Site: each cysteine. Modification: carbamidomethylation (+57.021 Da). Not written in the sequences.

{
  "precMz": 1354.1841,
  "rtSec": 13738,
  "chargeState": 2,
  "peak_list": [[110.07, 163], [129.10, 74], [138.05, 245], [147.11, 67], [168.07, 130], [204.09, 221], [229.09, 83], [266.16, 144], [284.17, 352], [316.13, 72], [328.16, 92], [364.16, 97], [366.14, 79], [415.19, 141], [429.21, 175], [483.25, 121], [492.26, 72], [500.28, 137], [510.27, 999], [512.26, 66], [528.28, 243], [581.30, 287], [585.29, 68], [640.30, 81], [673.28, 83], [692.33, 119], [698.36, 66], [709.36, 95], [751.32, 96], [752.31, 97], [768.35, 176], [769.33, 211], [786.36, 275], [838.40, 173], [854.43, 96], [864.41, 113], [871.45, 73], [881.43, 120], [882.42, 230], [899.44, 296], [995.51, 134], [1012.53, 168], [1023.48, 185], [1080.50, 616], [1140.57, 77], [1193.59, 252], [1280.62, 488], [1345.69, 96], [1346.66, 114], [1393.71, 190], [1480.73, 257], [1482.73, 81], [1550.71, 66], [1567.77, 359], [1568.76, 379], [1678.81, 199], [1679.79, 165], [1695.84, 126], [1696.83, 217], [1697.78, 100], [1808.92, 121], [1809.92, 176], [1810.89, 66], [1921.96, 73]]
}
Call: LSNNVEELLQSSLSLGGQEQAPEHK (secure, 99%)
Modified residues: none
Chemical formula: C114H187N33O43
Explained intensity: 76%
Organism: Homo sapiens
Observed mass: 2706.354 Da
Order not shown by the fragments: L1-N4, G17-Q18, P22-E23
Peak identities: 110.07: immonium H, 129.10: y1-H2O, 147.11: y1, 229.09: int NN, 266.16: y2-H2O, 284.17: y2, 316.13: int SNN, 328.16: int NNV, 364.16: int PEH, 415.19: int SNNV, 429.21: b4, 492.26: y4-H2O, 500.28: a5, 510.27: y4, 528.28: b5, 581.30: y5, 640.30: b6-NH3, 692.33: y6-NH3, 709.36: y6, 768.35: b7-H2O, 769.33: b7-NH3, 786.36: b7, 838.40: y7, 871.45: a8, 881.43: b8-H2O, 882.42: b8-NH3, 899.44: b8, 995.51: b9-NH3, 1012.53: b9, 1023.48: y9, 1080.50: y10, 1193.59: y11, 1280.62: y12, 1393.71: y13, 1480.73: y14, 1567.77: y15, 1568.76: y15+i, 1678.81: y16-NH3, 1808.92: y17, 1809.92: y17+i

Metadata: Species: Homo sapiens. Recorded for this sample: material: ejaculated spermatozoa. Digested with trypsin. These are HCD spectra.